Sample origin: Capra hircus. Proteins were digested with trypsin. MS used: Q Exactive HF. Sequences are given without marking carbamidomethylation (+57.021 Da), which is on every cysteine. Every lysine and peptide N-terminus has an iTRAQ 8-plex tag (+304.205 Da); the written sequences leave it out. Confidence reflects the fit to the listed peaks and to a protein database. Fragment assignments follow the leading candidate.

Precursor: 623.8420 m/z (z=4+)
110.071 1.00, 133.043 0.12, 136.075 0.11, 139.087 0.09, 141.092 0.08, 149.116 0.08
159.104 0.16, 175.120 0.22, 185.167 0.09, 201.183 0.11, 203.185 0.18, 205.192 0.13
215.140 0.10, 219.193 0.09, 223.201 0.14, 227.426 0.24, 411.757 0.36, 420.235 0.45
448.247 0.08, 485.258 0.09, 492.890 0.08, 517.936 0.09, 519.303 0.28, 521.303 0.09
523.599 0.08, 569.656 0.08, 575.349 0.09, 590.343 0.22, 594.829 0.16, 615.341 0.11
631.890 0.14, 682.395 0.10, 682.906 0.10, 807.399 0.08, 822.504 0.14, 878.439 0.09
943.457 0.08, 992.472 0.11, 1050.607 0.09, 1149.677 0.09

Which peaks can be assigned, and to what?
* 110.071 = H immonium
* 133.043 = C(cam) immonium
* 175.120 = y1
* 215.140 = int(TL)
* 411.757 = y4^2+
* 420.235 = b1
* 519.303 = b2
* 575.349 = y7^2+
* 590.343 = b3
* 631.890 = y8^2+
* 807.399 = b5
* 822.504 = y4
* 878.439 = b6
* 943.457 = b15^2+
* 992.472 = b7
* 1050.607 = y6
* 1149.677 = y7

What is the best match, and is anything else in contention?
DVACGANHTLVLDSQKR, 99%

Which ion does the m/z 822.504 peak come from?
The peak at m/z 822.504 is the ion y4, which here means the last 4 residues (SQKR), charge 1+.